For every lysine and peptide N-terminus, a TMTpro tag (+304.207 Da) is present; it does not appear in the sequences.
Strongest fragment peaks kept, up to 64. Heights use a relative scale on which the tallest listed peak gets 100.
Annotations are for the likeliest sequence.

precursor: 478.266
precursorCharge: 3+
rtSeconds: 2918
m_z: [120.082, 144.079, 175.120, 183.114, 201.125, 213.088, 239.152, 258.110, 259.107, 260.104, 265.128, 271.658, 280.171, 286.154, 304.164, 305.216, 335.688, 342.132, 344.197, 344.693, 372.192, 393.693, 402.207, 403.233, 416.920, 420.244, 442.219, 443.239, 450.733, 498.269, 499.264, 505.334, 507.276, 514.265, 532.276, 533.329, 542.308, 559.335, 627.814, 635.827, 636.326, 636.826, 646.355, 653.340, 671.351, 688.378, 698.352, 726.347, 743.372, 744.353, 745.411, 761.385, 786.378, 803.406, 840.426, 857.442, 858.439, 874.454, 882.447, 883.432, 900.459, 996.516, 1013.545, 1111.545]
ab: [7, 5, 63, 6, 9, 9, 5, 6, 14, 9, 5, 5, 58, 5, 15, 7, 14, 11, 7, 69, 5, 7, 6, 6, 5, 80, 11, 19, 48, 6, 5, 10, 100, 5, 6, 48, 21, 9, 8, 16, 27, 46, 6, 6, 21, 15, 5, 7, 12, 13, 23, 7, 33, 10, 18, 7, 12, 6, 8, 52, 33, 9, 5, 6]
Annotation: 175.12 (y1 +R); 304.16 (y2 +E); 559.34 (y4 +VR); 280.17 (y4++); 688.38 (y5 +E); 344.69 (y5++); 803.41 (y6 +D); 402.21 (y6++); 900.46 (y7 +P); 450.73 (y7++); 1013.55 (y8 +L); 507.28 (y8++); 420.24 (b1 +D); 533.33 (b2 +L); 745.41 (b4 +PD); 874.45 (b5 +E); 286.15 (y2-H2O); 443.24 (y3-NH3); 542.31 (y4-NH3); 271.66 (y4-NH3++); 671.35 (y5-NH3); 335.69 (y5-H2O++); 786.38 (y6-NH3); 393.69 (y6-NH3++); 882.45 (y7-H2O); 883.43 (y7-NH3); 442.22 (y7-NH3++); 996.52 (y8-NH3); 498.27 (y8-H2O++); 505.33 (a2); 213.09 (internal PD); 342.13 (internal PDE); 514.27 (internal EVRE); 726.35 (internal PDEVRE); 305.22 (cleaved tag)
Best match: DLPDEVRER - 0.99
Mods: only the fixed ones
Chemical formula: C54[13C]7H102N16[15N]2O21
Monoisotopic mass: 1431.7642 Da
Cleavages seen: 7 of 8
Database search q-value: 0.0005
Source protein: Serine/threonine-protein phosphatase 6 regulatory subunit 3 (Ppp6r3, Q922D4)
Position in protein: 487-495
Organism: Mus musculus
Residues whose order the peaks leave open: V6-R7

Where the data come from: Material from Mus musculus was analysed. The study examines how protein solubility changes in the mouse hippocampus during aging, profiling soluble and insoluble protein fractions. Samples from different ages and fractions were labelled with 18-plex TMT, pooled, and fractionated by basic pH reverse phase chromatography, so each run holds all conditions. Sample conditions: run type: fraction series; material: hippocampus; fraction: 15. The sample was digested using trypsin. Recorded with HCD fragmentation (instrument: Orbitrap Exploris 480).